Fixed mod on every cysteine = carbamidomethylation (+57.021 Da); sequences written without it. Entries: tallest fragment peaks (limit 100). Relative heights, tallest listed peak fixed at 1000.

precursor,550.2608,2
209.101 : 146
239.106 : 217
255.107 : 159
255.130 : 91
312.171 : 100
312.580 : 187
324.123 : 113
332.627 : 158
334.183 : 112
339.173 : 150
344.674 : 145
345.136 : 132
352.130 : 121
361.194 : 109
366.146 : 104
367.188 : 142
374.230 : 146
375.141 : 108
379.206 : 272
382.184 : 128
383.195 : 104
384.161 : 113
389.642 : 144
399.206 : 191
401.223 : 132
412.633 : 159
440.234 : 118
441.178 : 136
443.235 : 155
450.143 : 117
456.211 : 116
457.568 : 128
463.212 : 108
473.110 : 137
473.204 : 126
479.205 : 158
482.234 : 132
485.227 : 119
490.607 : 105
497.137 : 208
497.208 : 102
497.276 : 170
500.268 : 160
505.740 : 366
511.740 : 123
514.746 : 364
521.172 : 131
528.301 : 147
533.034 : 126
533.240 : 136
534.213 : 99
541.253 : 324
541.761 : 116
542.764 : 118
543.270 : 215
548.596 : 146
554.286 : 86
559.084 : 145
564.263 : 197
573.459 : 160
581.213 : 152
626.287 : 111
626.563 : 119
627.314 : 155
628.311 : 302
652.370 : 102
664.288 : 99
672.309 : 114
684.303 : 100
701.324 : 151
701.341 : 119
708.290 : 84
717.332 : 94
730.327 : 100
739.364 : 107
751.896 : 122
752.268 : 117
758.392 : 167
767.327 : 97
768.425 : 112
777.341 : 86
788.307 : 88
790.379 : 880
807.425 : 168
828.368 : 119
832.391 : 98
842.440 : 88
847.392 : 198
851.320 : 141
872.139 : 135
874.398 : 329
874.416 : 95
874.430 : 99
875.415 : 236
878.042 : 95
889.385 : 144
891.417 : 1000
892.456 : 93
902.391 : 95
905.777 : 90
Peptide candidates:
1. AHTYLDSHR | firm
Modifications: none; Formula: C47H70N16O15; Calculated mass: 1098.5207 Da; Explained intensity: 29%; Bond coverage: 7 of 8; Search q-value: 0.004; Measured neutral mass: 1098.507 Da; Specificity: one end was not made by the enzyme; Order not shown by the fragments: L5-D6
Identified fragments:
b2	209.101
y2	312.171
y3-NH3	382.184
y3	399.206
b8++	463.212
b4	473.204
y4-NH3	497.208
y8-H2O++	505.740
y8++	514.746
parent-H2O++	541.253
parent-NH3++	541.761
y5	627.314
b6	701.324
y6	790.379
y7-NH3	874.398
y7	891.417

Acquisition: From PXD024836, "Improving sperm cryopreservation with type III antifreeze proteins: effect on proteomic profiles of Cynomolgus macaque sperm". The digestion used trypsin. Instrument: timsTOF Pro.